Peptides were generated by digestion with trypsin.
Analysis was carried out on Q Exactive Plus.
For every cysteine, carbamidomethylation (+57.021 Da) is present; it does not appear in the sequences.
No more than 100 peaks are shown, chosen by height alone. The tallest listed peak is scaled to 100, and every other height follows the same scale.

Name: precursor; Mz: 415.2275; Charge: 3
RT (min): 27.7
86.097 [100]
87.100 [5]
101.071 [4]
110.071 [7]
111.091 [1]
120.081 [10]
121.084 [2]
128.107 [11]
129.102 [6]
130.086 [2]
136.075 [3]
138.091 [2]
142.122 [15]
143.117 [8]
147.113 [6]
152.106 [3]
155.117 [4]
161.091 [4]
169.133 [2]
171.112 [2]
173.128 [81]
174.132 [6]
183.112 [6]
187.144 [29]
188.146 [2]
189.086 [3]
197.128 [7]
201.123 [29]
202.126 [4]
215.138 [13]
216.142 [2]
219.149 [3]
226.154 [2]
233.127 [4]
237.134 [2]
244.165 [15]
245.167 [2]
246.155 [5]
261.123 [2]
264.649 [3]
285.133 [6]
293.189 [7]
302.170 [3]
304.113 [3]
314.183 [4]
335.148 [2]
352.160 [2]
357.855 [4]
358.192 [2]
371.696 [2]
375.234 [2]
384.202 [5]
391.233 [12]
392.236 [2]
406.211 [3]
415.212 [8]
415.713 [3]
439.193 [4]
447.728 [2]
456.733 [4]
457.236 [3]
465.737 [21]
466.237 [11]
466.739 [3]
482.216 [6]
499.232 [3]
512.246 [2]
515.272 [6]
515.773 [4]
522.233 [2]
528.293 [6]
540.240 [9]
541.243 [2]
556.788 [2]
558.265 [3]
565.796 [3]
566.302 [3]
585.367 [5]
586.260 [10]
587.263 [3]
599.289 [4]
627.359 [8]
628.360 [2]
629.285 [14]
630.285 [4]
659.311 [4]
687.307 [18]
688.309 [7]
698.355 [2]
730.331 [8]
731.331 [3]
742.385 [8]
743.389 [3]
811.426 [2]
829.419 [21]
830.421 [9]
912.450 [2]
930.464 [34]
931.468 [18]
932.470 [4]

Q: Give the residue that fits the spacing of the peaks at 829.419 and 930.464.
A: Delta = 101.045; match: threonine (T) (residue mass 101.048).

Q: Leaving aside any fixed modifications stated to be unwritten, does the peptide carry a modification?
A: Negative.

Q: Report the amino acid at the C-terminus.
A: That is lysine (K).

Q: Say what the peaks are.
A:
Imm-L/I 86.097
Imm-L/I M+1 87.100
Imm-H 110.071
Imm-F 120.081
Imm-F M+1 121.084
y1-H2O 129.102
y1-NH3 130.086
y1 147.113
int TS-CO 161.091
int TV-CO 173.128
int TV-CO M+1 174.132
int TV-H2O 183.112
a2 187.144
a2 M+1 188.146
int TS 189.086
b2-H2O 197.128
int TV 201.123
int TV M+1 202.126
b2 215.138
b2 M+1 216.142
y2-H2O 226.154
int VH 237.134
y2 244.165
y2 M+1 245.167
y4^2 264.649
int HF 285.133
int TVT 302.170
int TSD 304.113
y5^2 314.183
int DVH 352.160
y6^2 371.696
int VHF 384.202
y3 391.233
y3 M+1 392.236
y7-H2O^2 406.211
int SDVH 439.193
y8-H2O^2 456.733
y8-H2O^2 M+1 457.236
y8^2 465.737
y8^2 M+1 466.237
y8^2 M+2 466.739
int DVHF 499.232
y9^2 515.272
y9^2 M+1 515.773
y4 528.293
y10-H2O^2 556.788
y10^2 565.796
y10^2 M+1 566.302
y5 627.359
y5 M+1 628.360
y6 742.385
y6 M+1 743.389
y7 829.419
y7 M+1 830.421
y8-H2O 912.450
y8 930.464
y8 M+1 931.468
y8 M+2 932.470

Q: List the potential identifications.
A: ITVTSDVHFPK, 0.99

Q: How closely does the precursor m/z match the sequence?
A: The expected m/z is 415.2276, making the error -0.1 ppm.